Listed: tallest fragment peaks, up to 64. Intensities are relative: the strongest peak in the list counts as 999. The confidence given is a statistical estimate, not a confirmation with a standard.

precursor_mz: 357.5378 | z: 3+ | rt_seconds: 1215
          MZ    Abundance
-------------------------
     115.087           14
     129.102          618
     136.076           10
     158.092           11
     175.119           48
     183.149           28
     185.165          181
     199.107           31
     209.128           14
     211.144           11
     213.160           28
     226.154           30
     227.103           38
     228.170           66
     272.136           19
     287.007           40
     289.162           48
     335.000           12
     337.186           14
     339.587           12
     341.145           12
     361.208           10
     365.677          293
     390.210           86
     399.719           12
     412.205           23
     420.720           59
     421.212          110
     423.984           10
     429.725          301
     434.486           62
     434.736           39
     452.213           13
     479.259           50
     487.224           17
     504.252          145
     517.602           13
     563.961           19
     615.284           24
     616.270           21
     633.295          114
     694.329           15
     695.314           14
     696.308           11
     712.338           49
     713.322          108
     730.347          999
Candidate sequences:
1. LVKPENTNR (prob. 0.99)
PTMs: none
Formula: C45H79N15O15
Calculated monoisotopic mass: 1069.5880 Da
Error: +3.3 ppm
Neutral mass: 1069.592 Da
Identified fragments: [(175.119, "y1"), (289.162, "y2"), (390.210, "y3"), (504.252, "y4"), (633.295, "y5"), (730.347, "y6"), (365.677, "y6^2"), (429.725, "y7^2"), (479.259, "y8^2"), (213.160, "b2"), (158.092, "y1-17"), (272.136, "y2-17"), (487.224, "y4-17"), (615.284, "y5-18"), (616.270, "y5-17"), (712.338, "y6-18"), (713.322, "y6-17"), (420.720, "y7-18^2"), (421.212, "y7-17^2"), (211.144, "b4-17^2"), (185.165, "a2"), (199.107, "int(PE-28)"), (226.154, "int(KP)"), (227.103, "int(PE)"), (228.170, "int(VK)"), (341.145, "int(PEN)")]

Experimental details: This sample is of Homo sapiens origin. The data were collected using HCD fragmentation.